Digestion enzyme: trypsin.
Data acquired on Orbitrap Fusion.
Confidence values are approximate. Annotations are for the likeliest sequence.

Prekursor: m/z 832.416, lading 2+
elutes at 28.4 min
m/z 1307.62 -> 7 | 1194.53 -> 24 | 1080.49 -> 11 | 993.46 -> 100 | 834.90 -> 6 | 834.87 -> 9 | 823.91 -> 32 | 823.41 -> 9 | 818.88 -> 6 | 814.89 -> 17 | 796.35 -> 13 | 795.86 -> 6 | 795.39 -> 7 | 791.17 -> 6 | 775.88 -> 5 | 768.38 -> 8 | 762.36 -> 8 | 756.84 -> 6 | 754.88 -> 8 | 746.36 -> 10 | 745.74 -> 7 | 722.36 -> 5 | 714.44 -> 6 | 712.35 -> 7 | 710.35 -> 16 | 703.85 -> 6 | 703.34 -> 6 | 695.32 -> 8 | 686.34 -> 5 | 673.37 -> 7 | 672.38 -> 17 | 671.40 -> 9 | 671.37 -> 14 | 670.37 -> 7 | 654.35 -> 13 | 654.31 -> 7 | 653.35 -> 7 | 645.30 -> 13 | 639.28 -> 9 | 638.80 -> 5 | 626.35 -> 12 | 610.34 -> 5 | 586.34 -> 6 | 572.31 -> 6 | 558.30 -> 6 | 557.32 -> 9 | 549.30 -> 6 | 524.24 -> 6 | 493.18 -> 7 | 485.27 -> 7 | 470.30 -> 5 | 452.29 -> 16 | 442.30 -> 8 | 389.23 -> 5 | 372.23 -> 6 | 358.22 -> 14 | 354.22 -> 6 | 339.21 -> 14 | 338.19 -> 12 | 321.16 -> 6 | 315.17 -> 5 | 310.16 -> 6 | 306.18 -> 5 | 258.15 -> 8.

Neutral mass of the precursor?
With 1.00728 as the proton mass, (m/z − 1.00728) × 2 = 1662.817 Da.

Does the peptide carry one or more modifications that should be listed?
No, none to report.

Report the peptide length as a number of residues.
Length: 16 residues.

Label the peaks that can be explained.
y2 338.19
y4 524.24
y5 639.28
y9 993.46
y10 1080.49
y11 1194.53
y12 1307.62
y12²⁺ 654.31
y13²⁺ 703.85
b3 258.15
b5 470.30
b7 671.37
y2-NH3 321.16
y12-H2O²⁺ 645.30
y13-NH3²⁺ 695.32
y15-NH3²⁺ 795.39
b4-H2O 339.21
b5-H2O 452.29
b7-H2O 653.35
b7-NH3 654.35
a5 442.30
parent-H2O²⁺ 823.41
parent-NH3²⁺ 823.91
internal-LNS 315.17

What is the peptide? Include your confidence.
GVTVLNSPGTVDADYR (99%)

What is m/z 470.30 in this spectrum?
Ion b5 is the peak at m/z 470.30: the first 5 residues (GVTVL), charge 1+.

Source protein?
Deoxyuridine 5'-triphosphate nucleotidohydrolase (dut, A0A1G5BW74, Flavobacterium anhuiense), residues 71 to 86.

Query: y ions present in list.
y2, y4, y5, y9, y10, y11, y12 and y13.

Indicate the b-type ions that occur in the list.
b3, b5 and b7.